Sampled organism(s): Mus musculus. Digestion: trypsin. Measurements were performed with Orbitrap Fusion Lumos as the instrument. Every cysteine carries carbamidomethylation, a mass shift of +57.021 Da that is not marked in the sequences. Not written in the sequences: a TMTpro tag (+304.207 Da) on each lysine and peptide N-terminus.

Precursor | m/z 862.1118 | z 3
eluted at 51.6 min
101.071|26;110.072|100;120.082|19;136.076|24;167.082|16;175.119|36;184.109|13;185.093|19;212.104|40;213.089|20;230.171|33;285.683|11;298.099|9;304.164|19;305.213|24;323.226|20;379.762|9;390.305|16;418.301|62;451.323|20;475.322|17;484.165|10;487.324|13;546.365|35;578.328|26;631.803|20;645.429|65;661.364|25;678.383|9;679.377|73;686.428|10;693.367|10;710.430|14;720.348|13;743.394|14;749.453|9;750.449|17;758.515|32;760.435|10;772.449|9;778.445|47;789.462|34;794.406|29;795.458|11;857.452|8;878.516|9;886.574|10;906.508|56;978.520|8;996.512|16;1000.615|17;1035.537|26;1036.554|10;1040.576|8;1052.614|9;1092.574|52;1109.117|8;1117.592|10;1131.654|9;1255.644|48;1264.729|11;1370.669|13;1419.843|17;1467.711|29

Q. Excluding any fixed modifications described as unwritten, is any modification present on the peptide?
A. Modifications to report: none.

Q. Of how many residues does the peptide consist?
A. Its length is 20 residues.

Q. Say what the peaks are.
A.
ion	m/z
imm. Q	101.071
imm. F	120.082
imm. Y	136.076
y1	175.119
int PN-CO	184.109
int PD-CO	185.093
int PN	212.104
int PD	213.089
y2	304.164
whole tag	305.213
a1	390.305
b1	418.301
b2	578.328
b3-H2O	661.364
b3	679.377
y5	693.367
a4	750.449
b4-H2O	760.435
b4	778.445
y6	794.406
a5	878.516
b5	906.508
y8	978.520
y9	1035.537
y10	1092.574
b7	1117.592
y11	1255.644
y12	1370.669
y13	1467.711

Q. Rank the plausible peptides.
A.
- ICTVQPNPDYGGAITFLEER (prob. 0.99)
Looks chimeric with: IQVLQNMVHCADLSNPTKPLQLYR (4+), giving b3 645.429, b4 758.515, y6 789.462, b5 886.574, b6 1000.615, b7 1131.654